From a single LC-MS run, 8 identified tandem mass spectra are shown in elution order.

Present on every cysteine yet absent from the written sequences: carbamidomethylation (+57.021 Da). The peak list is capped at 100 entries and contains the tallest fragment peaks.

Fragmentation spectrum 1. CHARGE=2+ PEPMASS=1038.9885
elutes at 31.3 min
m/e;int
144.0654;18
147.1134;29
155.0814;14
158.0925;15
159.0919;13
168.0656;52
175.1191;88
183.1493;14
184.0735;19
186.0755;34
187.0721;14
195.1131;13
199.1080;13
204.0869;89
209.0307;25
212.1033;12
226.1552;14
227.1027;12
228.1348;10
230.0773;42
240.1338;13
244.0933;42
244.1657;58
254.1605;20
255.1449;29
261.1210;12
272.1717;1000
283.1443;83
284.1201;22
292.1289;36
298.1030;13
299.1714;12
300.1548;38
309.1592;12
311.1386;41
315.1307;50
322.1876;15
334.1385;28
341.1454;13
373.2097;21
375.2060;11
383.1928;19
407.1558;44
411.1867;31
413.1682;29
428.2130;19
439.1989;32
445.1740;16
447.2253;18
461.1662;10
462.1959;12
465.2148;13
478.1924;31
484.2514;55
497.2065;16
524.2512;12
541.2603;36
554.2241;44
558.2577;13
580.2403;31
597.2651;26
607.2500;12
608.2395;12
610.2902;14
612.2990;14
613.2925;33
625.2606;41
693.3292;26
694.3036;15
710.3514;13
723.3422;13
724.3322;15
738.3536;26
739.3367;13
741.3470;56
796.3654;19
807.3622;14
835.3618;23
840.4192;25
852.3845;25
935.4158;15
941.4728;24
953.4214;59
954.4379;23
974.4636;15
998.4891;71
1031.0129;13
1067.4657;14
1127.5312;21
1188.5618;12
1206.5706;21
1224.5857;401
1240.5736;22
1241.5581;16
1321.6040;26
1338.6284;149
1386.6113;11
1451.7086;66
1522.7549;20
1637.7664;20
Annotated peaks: y1-NH3 158.0925; y1 175.1191; internal-DA 187.0721; internal-PE-CO 199.1080; internal-NP 212.1033; internal-PE 227.1027; internal-LN 228.1348; internal-QD 244.0933; y2-H2O 254.1605; y2-NH3 255.1449; y2 272.1717; a2 283.1443; internal-YQ 292.1289; internal-ALN 299.1714; internal-DAL 300.1548; b2 311.1386; internal-QDA 315.1307; internal-NPE 341.1454; internal-YQD 407.1558; internal-QDAL 428.2130; b3 439.1989; internal-YQDA 478.1924; y4 484.2514; b4 554.2241; a5 597.2651; b5-H2O 607.2500; b5-NH3 608.2395; internal-PEGTVQ 612.2990; y5 613.2925; b5 625.2606; y6-H2O 723.3422; y6-NH3 724.3322; y6 741.3470; b7-NH3 835.3618; y7 840.4192; b7 852.3845; y8 941.4728; y9 998.4891; y10 1127.5312; y11-H2O 1206.5706; y11 1224.5857; y12-NH3 1321.6040; y12 1338.6284; y13 1451.7086; y14 1522.7549; y15 1637.7664
Peptide: FYQDALNPEGTVQEPDPR selected as M+1
Reliability: confident
Mods: none | Bond coverage: 15 of 17

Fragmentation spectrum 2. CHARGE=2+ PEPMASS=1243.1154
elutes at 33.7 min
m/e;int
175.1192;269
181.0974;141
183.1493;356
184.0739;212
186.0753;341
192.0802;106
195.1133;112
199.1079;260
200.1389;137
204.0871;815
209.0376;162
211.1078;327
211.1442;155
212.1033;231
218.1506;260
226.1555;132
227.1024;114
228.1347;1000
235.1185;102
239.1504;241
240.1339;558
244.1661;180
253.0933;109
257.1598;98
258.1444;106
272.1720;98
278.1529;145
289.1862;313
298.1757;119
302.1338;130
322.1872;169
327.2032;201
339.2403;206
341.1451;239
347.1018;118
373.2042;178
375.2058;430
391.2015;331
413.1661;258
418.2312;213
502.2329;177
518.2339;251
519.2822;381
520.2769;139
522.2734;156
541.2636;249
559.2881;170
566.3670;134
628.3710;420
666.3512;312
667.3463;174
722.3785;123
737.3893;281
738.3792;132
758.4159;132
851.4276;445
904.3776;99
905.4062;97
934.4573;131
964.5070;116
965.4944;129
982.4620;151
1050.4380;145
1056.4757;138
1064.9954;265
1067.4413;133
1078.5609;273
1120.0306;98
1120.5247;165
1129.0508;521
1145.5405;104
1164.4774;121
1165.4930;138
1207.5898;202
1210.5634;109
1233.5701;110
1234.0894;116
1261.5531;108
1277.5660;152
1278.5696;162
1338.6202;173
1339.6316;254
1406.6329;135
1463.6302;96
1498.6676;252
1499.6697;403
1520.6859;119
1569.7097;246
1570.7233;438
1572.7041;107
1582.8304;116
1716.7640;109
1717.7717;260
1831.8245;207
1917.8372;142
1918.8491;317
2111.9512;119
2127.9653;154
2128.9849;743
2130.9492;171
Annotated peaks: a2 200.1389; b2-NH3 211.1078; y2 218.1506; b2 228.1347; y3 289.1862; internal-PIS 298.1757; internal-TEA 302.1338; internal-KPI 339.2403; y4 418.2312; y5 519.2822; b5 566.3670; y6 666.3512; y7 737.3893; y8 851.4276; y9 964.5070; y19-NH3(2+) 1056.4757; y19(2+) 1064.9954; y10 1078.5609; y20-H2O(2+) 1120.0306; y20-NH3(2+) 1120.5247; y20(2+) 1129.0508; y11 1207.5898; parent-H2O(2+) 1233.5701; parent-NH3(2+) 1234.0894; y12 1338.6202; y12 M+1 1339.6316; b12 1406.6329; y13 1498.6676; y13 M+1 1499.6697; b13 1520.6859; y14 1569.7097; y14 M+1 1570.7233; y15 1716.7640; y15 M+1 1717.7717; y16 1831.8245; y17 1918.8491; y19-NH3 2111.9512; y19 2128.9849
Peptide: VQKPISN[+0.9840]FACMENINAFTEAAK selected as M+1
Reliability: fairly confident
Mods: deamidation on N7 | Bond coverage: 18 of 21

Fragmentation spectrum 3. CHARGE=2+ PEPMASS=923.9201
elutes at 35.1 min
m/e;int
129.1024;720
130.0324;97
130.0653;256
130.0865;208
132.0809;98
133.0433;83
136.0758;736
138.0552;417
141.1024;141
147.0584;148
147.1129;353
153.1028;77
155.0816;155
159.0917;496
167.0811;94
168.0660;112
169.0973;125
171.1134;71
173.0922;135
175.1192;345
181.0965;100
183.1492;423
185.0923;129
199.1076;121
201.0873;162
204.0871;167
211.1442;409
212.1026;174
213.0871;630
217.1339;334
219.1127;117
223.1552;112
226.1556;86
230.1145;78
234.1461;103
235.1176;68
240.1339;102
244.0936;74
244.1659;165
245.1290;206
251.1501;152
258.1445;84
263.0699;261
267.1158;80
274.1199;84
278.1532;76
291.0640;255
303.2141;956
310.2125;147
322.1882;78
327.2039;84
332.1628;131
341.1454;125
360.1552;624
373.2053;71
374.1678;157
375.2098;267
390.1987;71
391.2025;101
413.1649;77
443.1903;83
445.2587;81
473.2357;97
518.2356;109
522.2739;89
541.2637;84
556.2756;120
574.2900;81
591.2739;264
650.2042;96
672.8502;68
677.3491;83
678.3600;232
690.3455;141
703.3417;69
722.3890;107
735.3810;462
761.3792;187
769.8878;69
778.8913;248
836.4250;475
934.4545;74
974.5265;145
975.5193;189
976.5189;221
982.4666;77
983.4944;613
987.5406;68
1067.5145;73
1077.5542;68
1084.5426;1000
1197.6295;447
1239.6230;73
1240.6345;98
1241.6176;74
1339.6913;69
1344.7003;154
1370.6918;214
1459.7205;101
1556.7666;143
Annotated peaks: a1 133.0433; imm. Y 136.0758; y1 175.1192; y2 303.2141; internal-PDF 360.1552; internal-PDFLT 574.2900; y11(2+) 672.8502; y5 678.3600; y6 735.3810; y13-H2O(2+) 769.8878; y13(2+) 778.8913; y7 836.4250; y8 983.4944; y9-NH3 1067.5145; y9 1084.5426; y10 1197.6295; y11 1344.7003; y12 1459.7205; y13 1556.7666
Peptide: CEPDFLTFTGPYDKR selected as M+1
Reliability: fairly confident
Mods: only the fixed ones | Bond coverage: 11 of 14

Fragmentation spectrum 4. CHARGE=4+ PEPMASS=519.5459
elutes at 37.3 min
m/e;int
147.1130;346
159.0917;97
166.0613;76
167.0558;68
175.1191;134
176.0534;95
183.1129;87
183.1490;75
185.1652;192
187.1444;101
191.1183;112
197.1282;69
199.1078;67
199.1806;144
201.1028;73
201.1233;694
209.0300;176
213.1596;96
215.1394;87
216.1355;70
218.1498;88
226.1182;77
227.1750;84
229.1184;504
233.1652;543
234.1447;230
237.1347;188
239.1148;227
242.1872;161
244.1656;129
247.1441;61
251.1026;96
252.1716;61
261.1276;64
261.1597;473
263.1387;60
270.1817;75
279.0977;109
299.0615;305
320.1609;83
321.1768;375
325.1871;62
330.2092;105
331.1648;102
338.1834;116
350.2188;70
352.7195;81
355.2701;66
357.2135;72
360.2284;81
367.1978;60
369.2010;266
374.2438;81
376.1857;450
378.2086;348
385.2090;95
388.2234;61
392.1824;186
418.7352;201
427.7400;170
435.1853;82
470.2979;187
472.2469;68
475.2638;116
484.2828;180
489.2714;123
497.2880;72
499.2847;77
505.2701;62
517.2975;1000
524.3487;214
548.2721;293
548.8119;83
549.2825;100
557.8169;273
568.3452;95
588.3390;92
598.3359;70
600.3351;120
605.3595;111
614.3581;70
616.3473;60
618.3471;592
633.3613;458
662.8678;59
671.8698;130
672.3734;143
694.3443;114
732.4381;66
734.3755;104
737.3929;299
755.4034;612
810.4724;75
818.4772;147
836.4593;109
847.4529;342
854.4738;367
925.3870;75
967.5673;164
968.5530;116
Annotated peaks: y1 147.1130; internal-LV-CO 185.1652; internal-PV 197.1282; internal-TP 199.1078; internal-LD-CO 201.1233; internal-LV 213.1596; y2-H2O 216.1355; internal-LD 229.1184; internal-LF-CO 233.1652; y2 234.1447; internal-VH 237.1347; internal-HT 239.1148; b2 242.1872; internal-DY-CO 251.1026; internal-LF 261.1597; internal-YV 263.1387; internal-DY 279.0977; y3 321.1768; internal-VHT 338.1834; internal-LVH 350.2188; b3 355.2701; internal-KLD 357.2135; internal-FLV 360.2284; y7-H2O(2+) 369.2010; internal-LFL 374.2438; internal-DLF 376.1857; y7(2+) 378.2086; internal-TPVS 385.2090; internal-LDY 392.1824; y8-H2O(2+) 418.7352; y8(2+) 427.7400; b4 470.2979; y9(2+) 484.2828; internal-DLFL 489.2714; internal-FLVH 497.2880; y5-H2O 499.2847; y5 517.2975; y10-H2O(2+) 548.8119; y10(2+) 557.8169; y6-H2O 600.3351; y11-H2O(2+) 605.3595; y11(2+) 614.3581; y6 618.3471; b5 633.3613; y12-H2O(2+) 662.8678; y12(2+) 671.8698; y12(2+) M+1 672.3734; y7-H2O 737.3929; y7 755.4034; y8-H2O 836.4593; b7 847.4529; y8 854.4738; y9 967.5673
Peptide: LKLDYVDLFLVHTPVSSK selected as M+1
Reliability: confident
Mods: none | Bond coverage: 15 of 17

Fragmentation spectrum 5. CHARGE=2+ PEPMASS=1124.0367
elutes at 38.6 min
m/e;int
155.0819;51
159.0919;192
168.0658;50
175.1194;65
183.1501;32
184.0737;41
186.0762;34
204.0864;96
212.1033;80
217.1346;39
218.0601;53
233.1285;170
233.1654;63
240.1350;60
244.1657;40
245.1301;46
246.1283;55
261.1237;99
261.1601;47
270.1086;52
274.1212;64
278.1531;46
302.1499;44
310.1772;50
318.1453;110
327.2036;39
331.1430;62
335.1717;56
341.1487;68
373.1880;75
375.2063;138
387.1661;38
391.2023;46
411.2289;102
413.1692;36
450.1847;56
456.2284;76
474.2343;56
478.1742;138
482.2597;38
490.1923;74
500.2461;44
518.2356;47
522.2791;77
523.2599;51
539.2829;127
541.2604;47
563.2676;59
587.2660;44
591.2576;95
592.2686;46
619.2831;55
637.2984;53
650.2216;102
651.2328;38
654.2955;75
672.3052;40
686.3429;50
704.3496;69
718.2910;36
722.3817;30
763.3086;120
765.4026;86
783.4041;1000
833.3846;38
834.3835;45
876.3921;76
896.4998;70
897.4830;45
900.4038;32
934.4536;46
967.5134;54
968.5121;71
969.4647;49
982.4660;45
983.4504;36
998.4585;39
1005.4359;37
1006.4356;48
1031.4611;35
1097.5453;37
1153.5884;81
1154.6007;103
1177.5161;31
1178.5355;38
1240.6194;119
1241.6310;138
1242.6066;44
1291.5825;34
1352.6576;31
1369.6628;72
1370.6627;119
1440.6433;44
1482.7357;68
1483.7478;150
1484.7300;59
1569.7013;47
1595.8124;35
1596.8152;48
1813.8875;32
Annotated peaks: b3 270.1086; internal-PFG 302.1499; y2 310.1772; internal-PYG 318.1453; internal-GCI 331.1430; internal-PFGA 373.1880; y3 411.2289; internal-PFGAT 474.2343; internal-PYGC 478.1742; y4 482.2597; b5 490.1923; y5 539.2829; internal-PYGCI 591.2576; internal-PFGATY 637.2984; b6 650.2216; y6 686.3429; b7 763.3086; y7 783.4041; b8 876.3921; y9 967.5134; y9 M+1 968.5121; b9 1005.4359; b9 M+1 1006.4356; y11 1153.5884; y11 M+1 1154.6007; y12 1240.6194; y12 M+1 1241.6310; y13 1369.6628; y13 M+1 1370.6627; y14 1482.7357; y14 M+1 1483.7478
Peptide: GDPYGCILESGEAIPFGATYK selected as M+2
Reliability: confident
Mods: only the fixed ones | Bond coverage: 14 of 20

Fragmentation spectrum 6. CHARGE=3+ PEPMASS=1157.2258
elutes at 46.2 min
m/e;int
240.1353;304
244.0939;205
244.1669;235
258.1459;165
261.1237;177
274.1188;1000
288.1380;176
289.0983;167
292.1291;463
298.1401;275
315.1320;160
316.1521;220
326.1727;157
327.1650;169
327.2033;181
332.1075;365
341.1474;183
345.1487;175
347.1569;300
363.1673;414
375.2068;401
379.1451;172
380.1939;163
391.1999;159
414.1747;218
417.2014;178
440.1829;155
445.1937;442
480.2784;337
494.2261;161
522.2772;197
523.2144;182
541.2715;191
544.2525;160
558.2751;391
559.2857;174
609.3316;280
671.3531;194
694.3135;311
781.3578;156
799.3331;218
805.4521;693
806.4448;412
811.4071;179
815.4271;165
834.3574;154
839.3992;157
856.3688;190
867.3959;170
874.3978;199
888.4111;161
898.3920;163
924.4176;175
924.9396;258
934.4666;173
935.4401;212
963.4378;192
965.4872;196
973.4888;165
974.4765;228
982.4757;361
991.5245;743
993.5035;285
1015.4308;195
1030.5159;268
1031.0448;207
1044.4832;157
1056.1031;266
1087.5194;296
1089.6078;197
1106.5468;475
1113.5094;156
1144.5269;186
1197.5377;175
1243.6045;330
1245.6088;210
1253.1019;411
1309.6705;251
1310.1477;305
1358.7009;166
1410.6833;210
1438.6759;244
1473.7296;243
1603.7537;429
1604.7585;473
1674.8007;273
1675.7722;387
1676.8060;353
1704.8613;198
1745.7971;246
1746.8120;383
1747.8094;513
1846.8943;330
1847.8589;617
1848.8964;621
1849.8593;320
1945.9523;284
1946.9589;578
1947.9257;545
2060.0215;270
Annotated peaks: internal-GSL-H2O 240.1353; internal-GSL 258.1459; b3-H2O 274.1188; internal-CAG 289.0983; b3 292.1291; internal-PVE 326.1727; internal-SED 332.1075; b4 363.1673; internal-FAC 379.1451; internal-LSED 445.1937; y4 480.2784; y5 609.3316; y7 805.4521; y17(2+) 973.4888; y8 991.5245; y9 1106.5468; y10 1243.6045; y13 1603.7537; y13 M+1 1604.7585; y14 1674.8007; y15 1745.7971; y15 M+1 1746.8120; y15 M+2 1747.8094; y16 1846.8943; y17 1945.9523; y17 M+1 1946.9589
Peptide: GSFACAGSLLSEDIIVTAASCLHDWPVEAYVK selected as M+3
Reliability: fairly confident
Mods: only the fixed ones | Bond coverage: 13 of 31

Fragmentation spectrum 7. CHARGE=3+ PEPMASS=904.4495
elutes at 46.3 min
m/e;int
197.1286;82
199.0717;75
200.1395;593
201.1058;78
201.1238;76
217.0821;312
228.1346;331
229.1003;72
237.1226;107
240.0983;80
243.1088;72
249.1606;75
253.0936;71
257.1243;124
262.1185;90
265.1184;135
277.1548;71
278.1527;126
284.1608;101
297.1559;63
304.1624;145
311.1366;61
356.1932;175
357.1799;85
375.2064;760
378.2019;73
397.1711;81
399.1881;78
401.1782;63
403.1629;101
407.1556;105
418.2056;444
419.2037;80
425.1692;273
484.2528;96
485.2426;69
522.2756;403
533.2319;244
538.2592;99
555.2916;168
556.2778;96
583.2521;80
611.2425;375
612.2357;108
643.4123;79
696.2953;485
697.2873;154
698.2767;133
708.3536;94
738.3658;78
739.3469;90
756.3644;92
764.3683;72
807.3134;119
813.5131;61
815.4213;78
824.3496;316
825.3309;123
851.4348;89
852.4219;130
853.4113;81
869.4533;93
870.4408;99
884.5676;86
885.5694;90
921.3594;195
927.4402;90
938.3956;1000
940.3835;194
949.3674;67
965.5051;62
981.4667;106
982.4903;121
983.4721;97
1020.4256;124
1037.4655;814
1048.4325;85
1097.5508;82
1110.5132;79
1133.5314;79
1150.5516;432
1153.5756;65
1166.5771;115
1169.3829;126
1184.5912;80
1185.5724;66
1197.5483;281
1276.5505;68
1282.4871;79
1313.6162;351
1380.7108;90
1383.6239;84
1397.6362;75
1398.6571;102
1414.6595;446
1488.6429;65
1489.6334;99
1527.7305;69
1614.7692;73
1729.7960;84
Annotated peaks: a2 200.1395; internal-SL 201.1238; b2 228.1346; internal-TY-CO 237.1226; internal-NQ 243.1088; internal-YL-CO 249.1606; internal-QQ 257.1243; internal-TY 265.1184; internal-YL 277.1548; y2 304.1624; b3 356.1932; internal-ITY 378.2019; y3-NH3 401.1782; internal-QYD 407.1556; y3 418.2056; b4 484.2528; y4 533.2319; b5-NH3 538.2592; b5 555.2916; y5 696.2953; b8-NH3 739.3469; b8 756.3644; y12(2+) 764.3683; y6 824.3496; b9-H2O 851.4348; b9-NH3 852.4219; b9 869.4533; y7-NH3 921.3594; y7 938.3956; b10-NH3 965.5051; y8 1037.4655; b11 1097.5508; y9-NH3 1133.5314; y9 1150.5516; b12-H2O 1166.5771; b12 1184.5912; y10 1313.6162; b14-H2O 1380.7108; y11-NH3 1397.6362; y11 1414.6595; y12 1527.7305; y13 1614.7692; y14 1729.7960
Peptide: NIQQAGGSLLN[+0.9840]SITYLVNQYDNER
Reliability: fairly confident
Mods: deamidation on N11 | Bond coverage: 19 of 23

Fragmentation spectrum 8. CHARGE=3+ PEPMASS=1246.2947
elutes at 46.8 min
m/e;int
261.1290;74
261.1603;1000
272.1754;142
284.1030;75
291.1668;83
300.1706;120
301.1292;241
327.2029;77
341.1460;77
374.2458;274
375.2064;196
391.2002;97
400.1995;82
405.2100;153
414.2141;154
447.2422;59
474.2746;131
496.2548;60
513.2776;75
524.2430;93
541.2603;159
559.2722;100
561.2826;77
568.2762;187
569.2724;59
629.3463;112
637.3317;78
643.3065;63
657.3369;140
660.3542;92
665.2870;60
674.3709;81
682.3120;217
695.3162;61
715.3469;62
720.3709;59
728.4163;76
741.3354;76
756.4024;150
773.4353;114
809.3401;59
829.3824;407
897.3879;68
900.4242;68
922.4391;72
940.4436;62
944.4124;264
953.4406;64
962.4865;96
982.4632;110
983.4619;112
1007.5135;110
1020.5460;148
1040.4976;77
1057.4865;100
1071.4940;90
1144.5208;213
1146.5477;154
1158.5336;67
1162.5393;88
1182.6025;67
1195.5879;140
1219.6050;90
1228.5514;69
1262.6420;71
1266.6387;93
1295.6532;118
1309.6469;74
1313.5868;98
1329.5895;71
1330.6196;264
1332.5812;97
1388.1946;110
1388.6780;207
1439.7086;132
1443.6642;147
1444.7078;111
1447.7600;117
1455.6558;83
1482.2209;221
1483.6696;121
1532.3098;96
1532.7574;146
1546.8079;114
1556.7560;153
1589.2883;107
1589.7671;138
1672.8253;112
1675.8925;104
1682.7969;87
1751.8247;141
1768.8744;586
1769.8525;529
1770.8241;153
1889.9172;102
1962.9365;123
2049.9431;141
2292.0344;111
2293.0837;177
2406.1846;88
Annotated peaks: b2 261.1603; internal-LW-CO 272.1754; y3 291.1668; internal-LW 300.1706; internal-WN 301.1292; b3 374.2458; internal-WNV 400.1995; y4 405.2100; internal-LWN 414.2141; internal-FLW 447.2422; internal-FLWN 561.2826; y5 568.2762; b5-NH3 657.3369; y6-NH3 665.2870; b5 674.3709; y6 682.3120; b6-NH3 756.4024; b6 773.4353; y7 829.3824; y8 944.4124; y9 1057.4865; y10 1144.5208; y20(2+) 1146.5477; y11-NH3 1313.5868; y11 1330.6196; y25(2+) 1388.1946; y12 1443.6642; y27(2+) 1482.2209; y13 1556.7560; y30-H2O(2+) 1672.8253; y15-NH3 1751.8247; y15 1768.8744; y17 1962.9365; y18 2049.9431
Peptide: IFLWNVSTGEALIEISGHPDLIWSIDFNYNGSK selected as M+1
Reliability: confident
Mods: none | Bond coverage: 20 of 32

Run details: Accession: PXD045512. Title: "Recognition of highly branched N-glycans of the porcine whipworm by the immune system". Taxonomy: Trichuris suis. Proteins were subjected to digestion with trypsin. The spectra were recorded on Q Exactive.